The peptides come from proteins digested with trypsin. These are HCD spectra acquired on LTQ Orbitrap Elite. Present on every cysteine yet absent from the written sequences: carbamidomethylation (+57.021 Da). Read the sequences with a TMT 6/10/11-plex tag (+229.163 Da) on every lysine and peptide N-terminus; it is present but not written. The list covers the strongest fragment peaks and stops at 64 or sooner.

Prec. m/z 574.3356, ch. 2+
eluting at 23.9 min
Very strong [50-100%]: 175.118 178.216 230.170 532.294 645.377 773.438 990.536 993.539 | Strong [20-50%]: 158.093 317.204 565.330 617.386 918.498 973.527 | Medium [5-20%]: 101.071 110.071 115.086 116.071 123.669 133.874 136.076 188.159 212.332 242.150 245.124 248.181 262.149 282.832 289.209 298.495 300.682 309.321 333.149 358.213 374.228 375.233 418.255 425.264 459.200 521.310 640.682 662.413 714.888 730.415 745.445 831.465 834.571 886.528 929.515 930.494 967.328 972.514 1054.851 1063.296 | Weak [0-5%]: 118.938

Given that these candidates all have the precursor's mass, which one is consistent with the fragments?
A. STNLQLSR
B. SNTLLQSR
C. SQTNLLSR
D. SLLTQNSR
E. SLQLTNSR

The peptide is STNLQLSR (A). Per candidate, the matched b and y ions number 11 for A, 7 for B, 7 for C, 5 for D and 5 for E.

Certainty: 0.99
What each peak is:
532.294  b3
773.438  b5
175.118  y1
230.170  tag ion
645.377  b4
617.386  a4
565.330  precursor-H2O^2+
158.093  y1-NH3
317.204  b1
831.465  y7
730.415  y6
886.528  b6
245.124  y2-NH3
745.445  a5
101.071  imm. Q
262.149  y2
289.209  a1
358.213  y3-NH3
375.233  y3
418.255  b2